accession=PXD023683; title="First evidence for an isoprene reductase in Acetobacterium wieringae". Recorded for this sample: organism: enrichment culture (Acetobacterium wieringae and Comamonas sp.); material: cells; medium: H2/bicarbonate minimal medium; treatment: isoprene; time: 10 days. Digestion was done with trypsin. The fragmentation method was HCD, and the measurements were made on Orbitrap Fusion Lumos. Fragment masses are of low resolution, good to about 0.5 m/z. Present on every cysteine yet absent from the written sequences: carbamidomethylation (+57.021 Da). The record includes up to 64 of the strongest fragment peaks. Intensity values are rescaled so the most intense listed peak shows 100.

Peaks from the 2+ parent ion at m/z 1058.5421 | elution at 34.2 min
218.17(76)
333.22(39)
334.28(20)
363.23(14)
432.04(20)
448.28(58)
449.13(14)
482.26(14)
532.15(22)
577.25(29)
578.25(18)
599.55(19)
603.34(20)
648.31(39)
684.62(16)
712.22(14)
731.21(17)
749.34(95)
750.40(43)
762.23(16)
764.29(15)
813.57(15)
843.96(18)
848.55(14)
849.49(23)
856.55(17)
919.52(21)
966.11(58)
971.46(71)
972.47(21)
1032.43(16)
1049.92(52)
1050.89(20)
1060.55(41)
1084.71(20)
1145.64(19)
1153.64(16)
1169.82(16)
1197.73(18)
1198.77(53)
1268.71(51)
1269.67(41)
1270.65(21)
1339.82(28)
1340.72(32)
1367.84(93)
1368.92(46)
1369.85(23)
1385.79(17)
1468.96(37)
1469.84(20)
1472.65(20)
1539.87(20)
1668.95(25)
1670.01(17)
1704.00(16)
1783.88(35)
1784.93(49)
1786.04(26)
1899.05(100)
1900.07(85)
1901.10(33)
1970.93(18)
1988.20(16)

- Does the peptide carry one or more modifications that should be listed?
  No reportable modification.

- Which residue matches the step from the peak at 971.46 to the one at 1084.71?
  That is a gap of 113.25, so it matches leucine or isoleucine (L/I) (residue mass 113.08).

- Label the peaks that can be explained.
  218.17 is y2+ +AK | 333.22 is y3+ +D | 448.28 is y4+ +D | 577.25 is y5+ +E | 648.31 is y6+ +A | 749.34 is y7+ +T | 848.55 is y8+ +V | 919.52 is y9+ +A | 1032.43 is y10+ +L | 1145.64 is y11+ +I | 1704.00 is y16+ | 856.55 is b8+ | 971.46 is b9+ +D | 1084.71 is b10+ +I | 1197.73 is b11+ +L | 599.55 is b11++ | 1268.71 is b12+ +A | 1367.84 is b13+ +V | 684.62 is b13++ | 1468.96 is b14+ +T | 1539.87 is b15+ +A | 1668.95 is b16+ +E | 1783.88 is b17+ +D | 1899.05 is b18+ +D | 1339.82 is a13+ | 1049.92 is precursor-H2O++ | 449.13 is y4+ 13C | 750.40 is y7+ 13C | 972.47 is b9+ 13C | 1269.67 is b12+ 13C | 1368.92 is b13+ 13C | 1469.84 is b14+ 13C | 1670.01 is b16+ 13C | 1900.07 is b18+ 13C

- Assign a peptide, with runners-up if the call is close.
  GEILTGREDILAVTAEDDAK
Confidence: confident
Next best: none close

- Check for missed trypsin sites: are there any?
  1, C-terminal to R7.

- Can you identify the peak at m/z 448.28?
  The ion at m/z 448.28 is y4+, corresponding to the last 4 residues (DDAK), charge 1+.

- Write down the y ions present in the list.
  y2, y3, y4, y5, y6, y7, y8, y9, y10, y11 and y16.